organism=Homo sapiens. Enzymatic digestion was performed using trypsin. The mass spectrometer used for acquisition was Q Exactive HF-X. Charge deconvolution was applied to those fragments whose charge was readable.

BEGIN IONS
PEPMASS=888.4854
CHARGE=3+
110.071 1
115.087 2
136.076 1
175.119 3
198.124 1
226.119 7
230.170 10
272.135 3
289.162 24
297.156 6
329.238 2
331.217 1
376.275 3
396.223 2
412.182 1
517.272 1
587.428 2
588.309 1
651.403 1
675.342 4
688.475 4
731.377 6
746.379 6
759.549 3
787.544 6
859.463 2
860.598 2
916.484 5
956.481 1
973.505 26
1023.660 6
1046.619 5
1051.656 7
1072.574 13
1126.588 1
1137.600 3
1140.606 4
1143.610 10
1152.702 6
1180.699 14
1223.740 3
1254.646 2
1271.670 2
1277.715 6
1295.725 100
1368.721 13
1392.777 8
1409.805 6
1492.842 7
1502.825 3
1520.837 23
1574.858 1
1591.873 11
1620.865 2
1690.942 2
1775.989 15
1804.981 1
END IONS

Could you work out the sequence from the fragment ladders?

The 3+ precursor ion, m/z 888.4854, has neutral mass 2662.434 Da.

y series, C-terminal residue first, counted from water plus a proton (19.018):
y1 175.119: +156.101 = R
y2 289.162: +114.043 = N
y4 517.272: +228.110 = a gap consistent with D + L/I, or E + V, or M + P
y5 588.309: +71.037 = A
y6 675.342: +87.033 = S
y7 746.379: +71.037 = A
y8 859.463: +113.084 = L/I
y9 916.484: +57.021 = G
y10 973.505: +57.021 = G
y11 1072.574: +99.069 = V
y12 1143.610: +71.036 = A
y13 1271.670: +128.060 = Q
y14 1368.721: +97.051 = P
MH+ minus the last y ion: 1294.72 = a gap of unknown composition

The b-ion series, read from the N-terminus, with a start of 1.007 (one proton):
b1 587.428: +586.421 = K(+229.16) with the terminal +229.16
b2 688.475: +101.047 = T
b3 787.544: +99.069 = V
b5 1051.656: +264.112 = a gap consistent with T + Y
b6 1180.699: +129.043 = E
b7 1295.725: +115.026 = D
b8 1392.777: +97.052 = P
b9 1520.837: +128.060 = Q
b10 1591.873: +71.036 = A
b11 1690.942: +99.069 = V
b 1804.981: +114.039 = tentatively N, or G + G

Combined: (+229.16)-K(+229.16)TV<264.112>EDPQAVGGLASA<228.110>NR. These steps give only the mass of each gap. L = Leu or Ile.

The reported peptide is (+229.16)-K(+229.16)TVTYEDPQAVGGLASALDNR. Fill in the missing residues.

TY weighs 264.111, for the gap of 264.112.
LD weighs 228.111, for the gap of 228.110.
Calculated mass 2662.433 Da; observed 2662.434 Da.

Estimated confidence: 99%
Assigned peaks: imm(Y) = 136.08, y1 = 175.12, int PQ-CO = 198.12, int PQ = 226.12, whole tag = 230.17, y2-NH3 = 272.14, y2 = 289.16, int PQA = 297.16, int PQAV = 396.22, int DPQA = 412.18, y4 = 517.27, b1 = 587.43, y5 = 588.31, y6 = 675.34, b2 = 688.48, y7 = 746.38, a3 = 759.55, b3 = 787.54, y8 = 859.46, y9 = 916.48, y10-NH3 = 956.48, y10 = 973.51, a5 = 1023.66, b5 = 1051.66, y11 = 1072.57, y12-NH3 = 1126.59, y12 = 1143.61, a6 = 1152.70, b6 = 1180.70, y13-NH3 = 1254.65, y13 = 1271.67, b7-H2O = 1277.72, b7 = 1295.73, y14 = 1368.72, b8 = 1392.78, a9 = 1492.84, b9-H2O = 1502.83, b9 = 1520.84, b10-NH3 = 1574.86, b10 = 1591.87, b11 = 1690.94, b13 = 1804.98